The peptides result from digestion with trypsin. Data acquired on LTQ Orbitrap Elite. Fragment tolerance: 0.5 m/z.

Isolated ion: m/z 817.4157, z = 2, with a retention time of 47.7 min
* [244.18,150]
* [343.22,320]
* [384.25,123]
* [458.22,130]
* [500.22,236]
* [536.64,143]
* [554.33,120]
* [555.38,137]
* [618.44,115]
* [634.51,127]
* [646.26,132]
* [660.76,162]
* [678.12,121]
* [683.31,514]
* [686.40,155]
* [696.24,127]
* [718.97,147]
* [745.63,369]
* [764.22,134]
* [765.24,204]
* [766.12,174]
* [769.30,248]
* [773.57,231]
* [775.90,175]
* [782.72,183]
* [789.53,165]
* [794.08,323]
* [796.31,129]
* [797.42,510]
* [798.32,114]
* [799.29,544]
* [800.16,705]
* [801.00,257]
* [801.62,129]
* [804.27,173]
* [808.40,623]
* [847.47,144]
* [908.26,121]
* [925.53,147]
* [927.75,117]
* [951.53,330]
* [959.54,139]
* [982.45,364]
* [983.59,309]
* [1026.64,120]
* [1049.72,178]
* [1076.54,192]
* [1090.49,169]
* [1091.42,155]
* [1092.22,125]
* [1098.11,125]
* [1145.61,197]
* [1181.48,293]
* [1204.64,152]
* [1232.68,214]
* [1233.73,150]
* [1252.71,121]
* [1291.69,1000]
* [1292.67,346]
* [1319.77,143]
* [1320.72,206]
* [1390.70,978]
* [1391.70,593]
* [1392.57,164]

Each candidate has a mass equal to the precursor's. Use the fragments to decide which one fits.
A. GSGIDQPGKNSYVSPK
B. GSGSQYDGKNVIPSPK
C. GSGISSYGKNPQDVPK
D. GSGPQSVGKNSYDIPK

Candidate C. The b and y ion matches total 9 for A, 4 for B, 17 for C and 6 for D.

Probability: 99%
Fragment assignments: {"y(2)": 244.18, "y(3)": 343.22, "b(5)-H2O": 384.25, "y(4)": 458.22, "y(6)": 683.31, "y(14)^2": 745.63, "y(7)": 797.42, "y(7) isotope": 798.32, "parent-H2O^2": 808.40, "y(8)": 925.53, "b(10)": 951.53, "y(9)": 982.45, "y(10)": 1145.61, "y(11)": 1232.68, "y(11) isotope": 1233.73, "b(13)": 1291.69, "b(13) isotope": 1292.67, "y(12)": 1319.77, "b(14)": 1390.70, "b(14) isotope": 1391.70}